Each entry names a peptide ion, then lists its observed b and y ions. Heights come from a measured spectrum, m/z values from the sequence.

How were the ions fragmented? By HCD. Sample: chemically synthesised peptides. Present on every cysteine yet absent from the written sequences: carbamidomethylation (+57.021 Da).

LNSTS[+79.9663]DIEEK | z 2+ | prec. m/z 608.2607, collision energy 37
(147.113, 870) <y1>
(228.134, 1000) <b2>
(276.155, 860) <y2>
(405.198, 710) <y3>
(518.282, 640) <y4>
(633.309, 750) <y5>

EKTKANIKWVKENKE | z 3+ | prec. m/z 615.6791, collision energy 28
(148.060, 339) <y1>
(258.145, 81) <b2>
(276.155, 97) <y2>
(359.193, 113) <b3>
(390.198, 113) <y3>
(457.277, 258) <b8++>
(466.745, 274) <y7++>
(519.241, 97) <y4>
(530.793, 65) <y8++>
(550.317, 161) <b9++>
(599.851, 113) <b10++>
(647.336, 274) <y5>
(663.898, 48) <b11++>
(679.875, 242) <y11++>
(728.420, 81) <b12++>
(743.922, 210) <y12++>
(746.404, 258) <y6>
(785.452, 355) <b7>
(794.446, 1000) <y13++>
(849.489, 97) <b14++>
(913.547, 129) <b8>
(932.484, 484) <y7>
(1060.579, 48) <y8>

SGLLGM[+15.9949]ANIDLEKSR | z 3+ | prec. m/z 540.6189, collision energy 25
(145.061, 10) <b2>
(258.145, 290) <b3>
(262.151, 10) <y2>
(371.229, 50) <b4>
(374.203, 10) <y6++>
(390.246, 10) <y3>
(487.767, 20) <y8++>
(519.289, 30) <y4>
(523.285, 60) <y9++>
(596.803, 110) <y10++>
(625.314, 1000) <y11++>
(632.373, 20) <y5>
(681.856, 560) <y12++>
(738.398, 40) <y13++>
(747.400, 30) <y6>
(766.909, 20) <y14++>
(974.527, 10) <y8>
(1045.564, 20) <y9>

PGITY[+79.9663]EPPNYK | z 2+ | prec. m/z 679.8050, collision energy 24
(147.113, 100) <y1>
(155.081, 270) <b2>
(268.166, 340) <b3>
(310.176, 110) <y2>
(369.213, 90) <b4>
(424.219, 20) <y3>
(521.272, 90) <y4>
(546.226, 120) <y8++>
(602.768, 200) <y9++>
(612.243, 70) <b5>
(618.325, 1000) <y5>
(631.279, 40) <y10++>
(741.286, 750) <b6>
(747.367, 120) <y6>
(838.338, 80) <b7>
(935.391, 30) <b8>
(990.397, 220) <y7>
(1049.434, 110) <b9>
(1091.444, 610) <y8>
(1204.529, 80) <y9>
(1212.497, 100) <b10>
(1261.550, 130) <y10>

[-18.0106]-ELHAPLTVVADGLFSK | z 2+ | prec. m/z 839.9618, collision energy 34
(147.113, 40) <y1>
(234.145, 110) <y2>
(362.182, 1000) <b3>
(381.213, 100) <y3>
(433.219, 470) <b4>
(471.774, 10) <b9++>
(494.297, 20) <y4>
(530.272, 20) <b5>
(551.319, 150) <y5>
(643.356, 50) <b6>
(666.346, 70) <y6>
(727.904, 10) <y14++>
(737.383, 100) <y7>
(744.404, 20) <b7>
(836.451, 80) <y8>
(843.472, 50) <b8>
(935.520, 50) <y9>
(942.541, 40) <b9>
(1013.578, 30) <b10>
(1036.567, 70) <y10>
(1128.605, 20) <b11>
(1149.651, 20) <y11>
(1185.626, 50) <b12>
(1246.704, 390) <y12>
(1298.710, 30) <b13>
(1317.741, 60) <y13>

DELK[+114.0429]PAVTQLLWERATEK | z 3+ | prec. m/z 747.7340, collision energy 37
(147.113, 170) <y1>
(245.077, 1000) <b2>
(276.155, 60) <y2>
(358.161, 170) <b3>
(377.203, 70) <y3>
(448.240, 60) <y4>
(460.235, 50) <y7++>
(516.777, 50) <y8++>
(573.319, 30) <y9++>
(600.299, 120) <b4>
(604.341, 230) <y5>
(637.349, 30) <y10++>
(687.872, 140) <y11++>
(733.384, 300) <y6>
(737.407, 130) <y12++>
(768.389, 20) <b6>
(772.925, 90) <y13++>
(821.452, 770) <y14++>
(919.463, 830) <y7>
(942.521, 90) <y15++>
(1032.547, 780) <y8>
(1096.563, 30) <b9>
(1145.631, 510) <y9>
(1273.690, 300) <y10>
(1374.738, 550) <y11>
(1473.806, 130) <y12>
(1544.843, 80) <y13>
(1641.896, 90) <y14>

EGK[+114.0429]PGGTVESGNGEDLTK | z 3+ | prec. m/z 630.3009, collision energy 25
(147.113, 90) <y1>
(187.071, 20) <b2>
(248.160, 120) <y2>
(361.245, 50) <y3>
(371.180, 30) <b7++>
(417.204, 20) <y8++>
(420.714, 70) <b8++>
(429.209, 460) <b3>
(460.720, 140) <y9++>
(476.271, 50) <y4>
(485.235, 120) <b9++>
(525.241, 110) <y10++>
(526.262, 20) <b4>
(528.751, 70) <b10++>
(557.262, 30) <b11++>
(574.775, 60) <y11++>
(583.283, 20) <b5>
(605.314, 60) <y5>
(614.284, 20) <b12++>
(640.305, 30) <b6>
(642.794, 10) <b13++>
(662.336, 360) <y6>
(730.847, 600) <y15++>
(741.353, 250) <b7>
(764.829, 10) <b15++>
(776.378, 310) <y7>
(821.371, 20) <b16++>
(833.400, 610) <y8>
(840.421, 230) <b8>
(851.916, 40) <y16++>
(920.432, 1000) <y9>
(969.464, 100) <b9>
(1049.475, 640) <y10>
(1056.496, 20) <b10>
(1113.517, 20) <b11>
(1148.543, 40) <y11>

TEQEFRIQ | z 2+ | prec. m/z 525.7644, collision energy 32
(147.076, 140) <y1>
(231.098, 260) <b2>
(260.160, 70) <y2>
(359.156, 50) <b3>
(410.719, 20) <y6++>
(416.262, 160) <y3>
(488.199, 20) <b4>
(563.330, 460) <y4>
(692.373, 520) <y5>
(791.368, 70) <b6>
(820.431, 1000) <y6>
(904.452, 10) <b7>
(949.474, 60) <y7>

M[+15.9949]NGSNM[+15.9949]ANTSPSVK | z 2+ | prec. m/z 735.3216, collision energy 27
(147.113, 190) <y1>
(246.181, 70) <y2>
(262.086, 430) <b2>
(319.107, 120) <b3>
(333.213, 60) <y3>
(406.139, 130) <b4>
(430.266, 1000) <y4>
(517.298, 380) <y5>
(520.182, 70) <b5>
(532.756, 30) <y10++>
(604.782, 60) <y12++>
(618.346, 270) <y6>
(661.804, 60) <y13++>
(732.389, 360) <y7>
(738.255, 50) <b7>
(803.426, 440) <y8>
(852.297, 50) <b8>
(950.461, 220) <y9>
(953.345, 50) <b9>
(1040.377, 80) <b10>
(1064.504, 230) <y10>
(1151.536, 180) <y11>
(1208.558, 360) <y12>
(1224.462, 20) <b12>
(1322.600, 50) <y13>

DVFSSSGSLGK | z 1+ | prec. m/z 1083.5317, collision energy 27
(204.134, 177) <y2>
(215.103, 101) <b2>
(317.218, 456) <y3>
(362.171, 165) <b3>
(404.250, 544) <y4>
(449.203, 316) <b4>
(461.272, 962) <y5>
(536.235, 139) <b5>
(548.304, 1000) <y6>
(623.267, 165) <b6>
(635.336, 810) <y7>
(680.289, 228) <b7>
(722.368, 886) <y8>
(767.321, 823) <b8>
(869.436, 874) <y9>
(880.405, 266) <b9>
(937.426, 266) <b10>
(968.505, 607) <y10>

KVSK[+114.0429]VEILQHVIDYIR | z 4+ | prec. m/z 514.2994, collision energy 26
(175.119, 120) <y1>
(228.171, 30) <b2>
(279.174, 80) <b4++>
(288.203, 90) <y2>
(328.708, 180) <b5++>
(386.221, 30) <y9+++>
(393.229, 300) <b6++>
(423.915, 70) <y10+++>
(426.251, 10) <b10+++>
(449.771, 110) <b7++>
(451.266, 90) <y3>
(458.256, 140) <y7++>
(459.273, 20) <b11+++>
(499.952, 30) <y12+++>
(522.285, 170) <y8++>
(557.341, 170) <b4>
(566.293, 140) <y4>
(578.827, 650) <y9++>
(580.665, 50) <y13+++>
(609.676, 70) <y14+++>
(635.369, 1000) <y10++>
(638.872, 100) <b10++>
(642.698, 60) <y15+++>
(656.409, 150) <b5>
(679.377, 300) <y5>
(699.891, 830) <y11++>
(749.425, 130) <y12++>
(778.446, 90) <y6>
(785.452, 160) <b6>
(898.536, 40) <b7>
(915.505, 80) <y7>
(1043.563, 30) <y8>

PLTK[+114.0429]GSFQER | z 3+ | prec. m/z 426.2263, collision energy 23
(175.119, 110) <y1>
(211.144, 270) <b2>
(277.668, 180) <b4++>
(290.148, 340) <y4++>
(304.162, 310) <y2>
(306.179, 100) <b5++>
(312.192, 50) <b3>
(333.664, 80) <y5++>
(349.695, 190) <b6++>
(423.229, 230) <b7++>
(432.220, 1000) <y3>
(483.244, 170) <y7++>
(487.259, 50) <b8++>
(533.767, 860) <y8++>
(579.289, 640) <y4>
(590.309, 360) <y9++>
(611.351, 110) <b5>
(666.321, 220) <y5>
(698.383, 160) <b6>
(723.342, 460) <y6>

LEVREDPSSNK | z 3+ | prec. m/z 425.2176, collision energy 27
(147.113, 50) <y1>
(243.134, 170) <b2>
(261.156, 50) <y2>
(266.640, 80) <y5++>
(348.188, 60) <y3>
(371.690, 50) <b6++>
(435.220, 70) <y4>
(466.725, 60) <y8++>
(507.249, 60) <b9++>
(516.259, 1000) <y9++>
(532.273, 490) <y5>
(580.781, 910) <y10++>
(742.373, 90) <b6>